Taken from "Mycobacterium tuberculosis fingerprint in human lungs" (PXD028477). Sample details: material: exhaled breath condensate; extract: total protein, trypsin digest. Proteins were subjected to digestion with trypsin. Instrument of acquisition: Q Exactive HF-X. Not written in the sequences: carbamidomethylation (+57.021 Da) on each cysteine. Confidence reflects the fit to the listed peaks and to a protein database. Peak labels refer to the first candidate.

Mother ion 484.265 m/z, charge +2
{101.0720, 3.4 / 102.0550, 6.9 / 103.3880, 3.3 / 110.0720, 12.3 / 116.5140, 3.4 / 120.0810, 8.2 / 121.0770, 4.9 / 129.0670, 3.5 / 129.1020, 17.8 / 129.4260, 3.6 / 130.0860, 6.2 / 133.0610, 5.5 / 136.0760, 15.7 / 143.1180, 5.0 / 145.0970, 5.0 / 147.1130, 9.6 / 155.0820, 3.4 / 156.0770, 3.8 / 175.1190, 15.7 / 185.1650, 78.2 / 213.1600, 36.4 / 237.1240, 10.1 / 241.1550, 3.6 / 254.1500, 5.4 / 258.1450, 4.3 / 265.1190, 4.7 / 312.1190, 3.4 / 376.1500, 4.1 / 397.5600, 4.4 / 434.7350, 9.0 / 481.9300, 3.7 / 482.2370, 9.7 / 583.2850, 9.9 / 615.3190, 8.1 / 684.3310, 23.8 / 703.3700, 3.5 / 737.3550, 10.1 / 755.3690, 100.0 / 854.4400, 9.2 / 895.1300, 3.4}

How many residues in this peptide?
It has 9 residues.

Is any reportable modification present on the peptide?
None.

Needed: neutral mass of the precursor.
966.515 Da = 2 × (m/z − 1.00728).

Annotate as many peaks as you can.
136.0760 = imm. Y, 175.1190 = y1, 185.1650 = a2, 213.1600 = b2, 482.2370 = y4, 583.2850 = y5, 684.3310 = y6, 737.3550 = y7-H2O, 755.3690 = y7, 854.4400 = y8

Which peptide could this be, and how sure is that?
LVATTSGYR (confidence 99%)

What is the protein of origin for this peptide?
Probable conserved transmembrane alanine rich protein (Rv2843, I6YAE2, Mycobacterium tuberculosis), residues 147 to 155.